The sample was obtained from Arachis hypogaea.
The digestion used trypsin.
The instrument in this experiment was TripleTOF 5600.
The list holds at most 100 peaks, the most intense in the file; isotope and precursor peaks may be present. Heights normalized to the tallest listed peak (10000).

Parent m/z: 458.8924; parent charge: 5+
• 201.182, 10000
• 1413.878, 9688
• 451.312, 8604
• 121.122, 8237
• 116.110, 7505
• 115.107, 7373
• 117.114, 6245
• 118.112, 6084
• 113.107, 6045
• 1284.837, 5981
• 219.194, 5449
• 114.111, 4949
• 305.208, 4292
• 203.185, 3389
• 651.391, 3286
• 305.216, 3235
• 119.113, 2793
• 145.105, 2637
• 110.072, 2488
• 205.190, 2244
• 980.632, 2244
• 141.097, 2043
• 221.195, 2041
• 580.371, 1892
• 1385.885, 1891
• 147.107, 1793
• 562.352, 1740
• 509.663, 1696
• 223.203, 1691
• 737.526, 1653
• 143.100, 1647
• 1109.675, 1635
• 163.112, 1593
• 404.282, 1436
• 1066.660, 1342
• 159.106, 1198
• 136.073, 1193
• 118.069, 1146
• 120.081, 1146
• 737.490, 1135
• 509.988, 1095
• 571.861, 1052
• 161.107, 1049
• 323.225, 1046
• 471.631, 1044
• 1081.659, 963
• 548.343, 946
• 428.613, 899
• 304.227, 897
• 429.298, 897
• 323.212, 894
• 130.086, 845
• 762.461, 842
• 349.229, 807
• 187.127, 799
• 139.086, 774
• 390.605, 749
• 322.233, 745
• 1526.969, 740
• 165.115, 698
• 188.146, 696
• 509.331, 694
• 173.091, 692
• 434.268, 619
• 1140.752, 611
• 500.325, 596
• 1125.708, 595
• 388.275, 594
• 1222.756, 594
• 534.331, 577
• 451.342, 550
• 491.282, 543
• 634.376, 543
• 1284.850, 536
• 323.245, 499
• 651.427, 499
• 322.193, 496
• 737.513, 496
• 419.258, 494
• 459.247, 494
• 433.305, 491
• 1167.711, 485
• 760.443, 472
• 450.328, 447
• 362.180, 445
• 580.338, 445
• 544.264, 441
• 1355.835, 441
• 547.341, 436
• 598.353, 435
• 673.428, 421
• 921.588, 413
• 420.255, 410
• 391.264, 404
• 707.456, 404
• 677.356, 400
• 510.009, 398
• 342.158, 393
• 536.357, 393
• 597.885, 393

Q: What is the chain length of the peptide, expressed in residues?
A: Its length is 9 residues.

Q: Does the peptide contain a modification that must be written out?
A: Yes, it bears an iTRAQ 8-plex tag on the N-terminus, an iTRAQ 8-plex tag on K1, an iTRAQ 8-plex tag on K2 and an iTRAQ 8-plex tag on K9.

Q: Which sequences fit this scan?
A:
  [iTRAQ8plex]-K[iTRAQ8plex]K[iTRAQ8plex]DEIIAEK[iTRAQ8plex] [0.99]

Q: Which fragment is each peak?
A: reporter ion at 113.107, reporter ion at 114.111, reporter ion at 115.107, reporter ion at 116.110, reporter ion at 117.114, reporter ion at 118.112, reporter ion at 119.113, reporter ion at 121.122, b2^3 at 390.605, y1-18 at 433.305, y1 at 451.312, b5^3 at 509.663, y2-18 at 562.352, y2 at 580.371, y3-17 at 634.376, y3 at 651.391, b4^2 at 707.456, b1 at 737.513, b3 at 1284.837, a4 at 1385.885, b4 at 1413.878, b5 at 1526.969

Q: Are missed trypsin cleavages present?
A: It contains 2, located after K1 and K2.

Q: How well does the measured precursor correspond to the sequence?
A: Calculated m/z: 458.8941; error: -3.8 ppm.

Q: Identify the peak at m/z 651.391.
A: mz=651.391; ion=y3; description=the last 3 residues (AEK), charge 1+